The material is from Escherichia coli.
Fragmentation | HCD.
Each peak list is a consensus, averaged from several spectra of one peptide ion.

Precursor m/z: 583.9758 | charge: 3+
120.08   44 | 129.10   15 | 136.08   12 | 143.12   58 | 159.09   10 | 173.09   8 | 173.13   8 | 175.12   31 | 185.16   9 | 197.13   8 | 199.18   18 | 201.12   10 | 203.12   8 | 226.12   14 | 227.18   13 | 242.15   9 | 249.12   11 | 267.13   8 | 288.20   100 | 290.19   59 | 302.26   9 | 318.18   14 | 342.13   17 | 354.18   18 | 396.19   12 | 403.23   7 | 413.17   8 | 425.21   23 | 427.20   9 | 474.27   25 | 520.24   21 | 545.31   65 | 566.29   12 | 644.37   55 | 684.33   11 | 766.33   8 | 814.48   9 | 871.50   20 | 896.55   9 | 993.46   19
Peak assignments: 175.12: y1; 226.12: b3; 242.15: int VAA; 288.20: y2; 342.13: int PED; 354.18: b5; 403.23: y3; 413.17: int APED; 425.21: b6; 474.27: y4; 545.31: y5; 644.37: y6; 766.33: b9; 814.48: y8; 871.50: y9; 993.46: b12
Best candidate: AGPGAAPEDIGGIVAADLR
Match probability: 99%
Mods: none
Elemental formula: C75H124N22O26
Theoretical neutral mass: 1748.9057 Da
Matched intensity: 52%
Bonds covered: 13 of 18
Protein: Tol-Pal system protein TolB (tolB, P0A855)
Location: 45-63
Order taken from the database: A1-P3, G4-A5, P7-D9